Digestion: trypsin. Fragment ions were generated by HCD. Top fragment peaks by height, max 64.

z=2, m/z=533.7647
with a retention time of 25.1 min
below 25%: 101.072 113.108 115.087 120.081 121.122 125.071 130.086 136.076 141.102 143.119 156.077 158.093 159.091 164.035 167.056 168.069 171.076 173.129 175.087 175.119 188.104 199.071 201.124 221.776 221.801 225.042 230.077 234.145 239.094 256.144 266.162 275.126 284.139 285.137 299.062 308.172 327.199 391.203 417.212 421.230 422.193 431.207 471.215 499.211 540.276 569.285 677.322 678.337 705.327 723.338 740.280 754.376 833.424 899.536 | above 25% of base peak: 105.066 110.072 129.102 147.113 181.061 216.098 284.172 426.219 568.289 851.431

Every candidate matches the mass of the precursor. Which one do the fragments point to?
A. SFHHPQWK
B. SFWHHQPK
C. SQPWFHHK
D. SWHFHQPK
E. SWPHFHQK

C, namely SQPWFHHK. b and y ions that find a matching peak: 1 for A, 1 for B, 7 for C, 1 for D and 1 for E.

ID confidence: 0.99
Assigned peaks:
- immonium Q, 101.07
- immonium H, 110.07
- immonium F, 120.08
- y1-H2O, 129.10
- y1-NH3, 130.09
- y1, 147.11
- immonium W, 159.09
- a2, 188.10
- b2-NH3, 199.07
- b2, 216.10
- y2-H2O, 266.16
- y2, 284.17
- y3, 421.23
- internal FHH, 422.19
- y6^2+, 426.22
- internal PWF, 431.21
- internal WFH, 471.22
- internal PWFHH, 705.33
- y5, 754.38
- y6, 851.43